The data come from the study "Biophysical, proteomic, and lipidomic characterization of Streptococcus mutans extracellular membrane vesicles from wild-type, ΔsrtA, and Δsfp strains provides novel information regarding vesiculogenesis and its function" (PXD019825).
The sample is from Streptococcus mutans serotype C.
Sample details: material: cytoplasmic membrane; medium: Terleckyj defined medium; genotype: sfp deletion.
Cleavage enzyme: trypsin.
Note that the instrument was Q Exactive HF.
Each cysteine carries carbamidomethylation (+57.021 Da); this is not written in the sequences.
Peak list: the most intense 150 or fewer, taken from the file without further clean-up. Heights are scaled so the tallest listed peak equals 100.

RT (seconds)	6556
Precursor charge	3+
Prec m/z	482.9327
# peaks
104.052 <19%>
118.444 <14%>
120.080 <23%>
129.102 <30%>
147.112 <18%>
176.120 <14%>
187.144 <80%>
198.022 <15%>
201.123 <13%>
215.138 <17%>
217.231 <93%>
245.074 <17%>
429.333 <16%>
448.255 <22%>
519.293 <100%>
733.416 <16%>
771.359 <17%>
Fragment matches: 104.05 [Imm-M] | 129.10 [y1-H2O] | 147.11 [y1] | 187.14 [a2] | 215.14 [b2] | 245.07 [internal-DE] | 448.26 [y4] | 519.29 [y5]
What it could be:
- LTLDEAATLAGMLK (prob. 90%)
Calculated monoisotopic mass: 1445.7800 Da; Error: -2.6 ppm; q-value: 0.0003; Neutral mass: 1445.776 Da